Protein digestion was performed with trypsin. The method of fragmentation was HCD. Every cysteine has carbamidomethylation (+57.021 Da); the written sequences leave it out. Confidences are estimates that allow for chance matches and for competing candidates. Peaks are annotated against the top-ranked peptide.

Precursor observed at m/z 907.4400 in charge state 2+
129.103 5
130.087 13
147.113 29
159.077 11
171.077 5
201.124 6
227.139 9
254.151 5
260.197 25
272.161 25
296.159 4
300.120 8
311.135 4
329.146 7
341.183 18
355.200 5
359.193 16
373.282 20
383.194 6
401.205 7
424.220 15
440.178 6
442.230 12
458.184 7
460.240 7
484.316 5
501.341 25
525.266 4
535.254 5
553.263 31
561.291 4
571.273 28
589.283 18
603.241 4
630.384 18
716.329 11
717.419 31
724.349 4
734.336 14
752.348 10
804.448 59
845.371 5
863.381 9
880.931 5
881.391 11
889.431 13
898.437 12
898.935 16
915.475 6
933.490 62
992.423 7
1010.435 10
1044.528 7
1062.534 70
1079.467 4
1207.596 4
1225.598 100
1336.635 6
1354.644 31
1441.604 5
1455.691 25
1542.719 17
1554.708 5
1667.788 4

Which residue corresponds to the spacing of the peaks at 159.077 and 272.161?
Difference 113.084, in line with leucine or isoleucine (L/I) (residue mass 113.084).

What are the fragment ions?
y1 at 147.113; y2 at 260.197; y3 at 373.282; y4 at 501.341; y5 at 630.384; y6 at 717.419; y7 at 804.448; y8 at 933.490; y9 at 1062.534; y10 at 1225.598; y11 at 1354.644; y12 at 1455.691; y13 at 1542.719; b2 at 159.077; b3 at 272.161; b4 at 359.193; b5 at 460.240; b6 at 589.283; b7 at 752.348; b8 at 881.391; b9 at 1010.435; b13 at 1441.604; y1-H2O at 129.103; y1-NH3 at 130.087; y4-NH3 at 484.316; y8-H2O at 915.475; y9-H2O at 1044.528; y10-H2O at 1207.596; y11-H2O at 1336.635; b3-H2O at 254.151; b4-H2O at 341.183; b5-H2O at 442.230; b6-H2O at 571.273; b7-H2O at 734.336; b8-H2O at 863.381; b9-H2O at 992.423; a6 at 561.291; a7 at 724.349; p-H2O^2+ at 898.437; p-NH3^2+ at 898.935; LS internal at 201.124

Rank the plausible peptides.
TGLSTEYEESSEQLIK [99%]